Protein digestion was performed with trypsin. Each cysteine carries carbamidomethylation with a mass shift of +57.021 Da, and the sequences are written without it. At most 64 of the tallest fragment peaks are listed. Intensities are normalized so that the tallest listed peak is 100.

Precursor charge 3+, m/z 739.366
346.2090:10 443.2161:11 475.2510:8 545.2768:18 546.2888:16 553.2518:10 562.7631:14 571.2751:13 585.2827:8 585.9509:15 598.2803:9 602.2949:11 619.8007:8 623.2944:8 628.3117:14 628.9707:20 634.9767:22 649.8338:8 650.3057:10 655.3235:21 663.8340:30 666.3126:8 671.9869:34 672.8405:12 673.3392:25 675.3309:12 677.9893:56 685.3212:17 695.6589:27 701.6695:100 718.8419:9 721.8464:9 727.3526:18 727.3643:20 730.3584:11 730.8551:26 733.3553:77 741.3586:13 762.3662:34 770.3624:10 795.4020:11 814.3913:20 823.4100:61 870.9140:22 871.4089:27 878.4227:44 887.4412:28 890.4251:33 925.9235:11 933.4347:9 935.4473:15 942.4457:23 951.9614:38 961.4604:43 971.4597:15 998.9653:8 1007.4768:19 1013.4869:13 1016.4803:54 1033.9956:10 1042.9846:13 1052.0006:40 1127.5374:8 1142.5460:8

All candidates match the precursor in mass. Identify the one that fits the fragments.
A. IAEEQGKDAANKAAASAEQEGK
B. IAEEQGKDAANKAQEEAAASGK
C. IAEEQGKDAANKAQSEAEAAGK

Candidate C. b and y ions matched in the spectrum: 20 for A, 20 for B and 25 for C.

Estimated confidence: confident, 99%
Interpreted peaks: y4 (346.2090), y5 (475.2510), y6 (546.2888), y7 (675.3309), y8 (762.3662), y9 (890.4251), y10 (961.4604), y11^2 (545.2768), y12^2 (602.2949), y14^2 (673.3392), y15^2 (730.8551), y17^2 (823.4100), y18^2 (887.4412), y19^2 (951.9614), y19^3 (634.9767), y20^2 (1016.4803), y20^3 (677.9893), y21^2 (1052.0006), y21^3 (701.6695), b4 (443.2161), b5 (571.2751), b8 (871.4089), b9 (942.4457), b10 (1013.4869), b11 (1127.5374), b12^2 (628.3117), b13^2 (663.8340), b19^2 (971.4597), y15-18^2 (721.8464), y17-18^2 (814.3913), y18-18^2 (878.4227), y20-18^2 (1007.4768), y21-18^2 (1042.9846), b5-18 (553.2518), b12-17^2 (619.8007), b13-17^2 (655.3235), precursor-18^3 (733.3553)